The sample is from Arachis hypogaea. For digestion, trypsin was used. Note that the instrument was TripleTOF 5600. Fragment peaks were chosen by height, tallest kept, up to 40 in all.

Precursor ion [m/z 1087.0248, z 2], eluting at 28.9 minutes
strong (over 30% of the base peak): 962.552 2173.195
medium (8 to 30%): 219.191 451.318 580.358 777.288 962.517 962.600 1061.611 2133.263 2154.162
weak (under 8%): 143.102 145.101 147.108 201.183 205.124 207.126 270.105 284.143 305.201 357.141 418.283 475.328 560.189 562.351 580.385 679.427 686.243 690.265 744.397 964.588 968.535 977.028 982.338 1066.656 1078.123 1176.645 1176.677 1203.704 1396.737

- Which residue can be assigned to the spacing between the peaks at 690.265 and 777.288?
  It works out to 87.023, which fits serine (S) (residue mass 87.032).

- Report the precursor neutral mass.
  2172.035 Da [(m/z − 1.00728) × 2].

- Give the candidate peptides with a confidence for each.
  {"[+42.0106]-ASSSSNNSGYDVPWVEK[+304.2054]": 0.99}

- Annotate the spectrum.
  451.318 is y1 | 580.358 is y2 | 679.427 is y3 | 962.552 is y5 | 1061.611 is y6 | 1176.645 is y7 | 1396.737 is y9 | 690.265 is b7 | 777.288 is b8 | 562.351 is y2-H2O | 270.105 is b3-H2O | 357.141 is b4-H2O

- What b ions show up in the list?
  b7 and b8.